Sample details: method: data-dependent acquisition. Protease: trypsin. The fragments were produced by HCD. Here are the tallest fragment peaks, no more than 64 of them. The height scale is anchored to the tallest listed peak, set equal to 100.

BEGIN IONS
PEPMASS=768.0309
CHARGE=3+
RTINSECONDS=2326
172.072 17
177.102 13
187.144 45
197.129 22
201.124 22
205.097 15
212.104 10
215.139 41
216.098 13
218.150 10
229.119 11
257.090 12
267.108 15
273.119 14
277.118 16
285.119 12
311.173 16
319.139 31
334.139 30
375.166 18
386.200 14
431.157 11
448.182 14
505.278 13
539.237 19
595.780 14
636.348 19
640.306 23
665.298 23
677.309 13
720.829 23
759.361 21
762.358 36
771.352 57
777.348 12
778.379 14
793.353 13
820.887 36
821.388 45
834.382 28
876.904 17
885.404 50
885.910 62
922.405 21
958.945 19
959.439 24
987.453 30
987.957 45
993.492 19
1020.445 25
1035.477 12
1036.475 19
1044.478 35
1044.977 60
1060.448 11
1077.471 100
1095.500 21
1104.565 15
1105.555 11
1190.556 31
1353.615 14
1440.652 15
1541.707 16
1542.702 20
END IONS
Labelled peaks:
* 1077.471 = y10
* 885.910 = y16 2+ iso1
* 1044.977 = y19 2+ iso1
* 771.352 = y14 2+
* 885.404 = y16 2+
* 821.388 = y15 2+ iso1
* 987.957 = y18 2+ iso1
* 187.144 = a2
* 215.139 = b2
* 762.358 = precursor-NH3 3+
* 820.887 = y15 2+
* 1044.478 = y19 2+
* 1190.556 = y11
* 319.139 = int(NGF)
* 987.453 = y18 2+
* 334.139 = int(GFE)
* 834.382 = y7
* 1020.445 = y9
* 959.439 = y17 2+ iso1
* 720.829 = y13 2+
* 640.306 = y5
* 201.124 = int(VT)
* 197.129 = b2-H2O
* 759.361 = y6-H2O
* 1095.500 = b10-NH3
* 1542.702 = y14 iso1
* 539.237 = y10 2+
* 958.945 = y17 2+
* 876.904 = y16-NH3 2+
* 172.072 = int(NG)
* 311.173 = b3-H2O
* 1541.707 = y14
* 277.118 = int(FE)
* 205.097 = int(GF)
* 1440.652 = y13
* 267.108 = y2-H2O
* 386.200 = b4
* 273.119 = int(TNG)
* 448.182 = int(NGFE)
* 1353.615 = y12
* 595.780 = y11 2+
* 677.309 = y12 2+
* 177.102 = int(GF-CO)
* 216.098 = int(TN)
* 285.119 = y2
* 1035.477 = y19-H2O 2+
* 1060.448 = y10-NH3
* 229.119 = int(EV)
Possible peptides:
#1 LTNGFEVTSYIGGEGHNLQEH, 99%
Calculated monoisotopic mass: 2301.0662 Da | Error: +2.0 ppm | Backbone bonds with an ion: 14 of 20 | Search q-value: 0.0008 | Peptide ends: one end was not made by the enzyme | Order not shown by the fragments: L1-T2, G13-E14, G15-H16, N17-Q19, E20-H21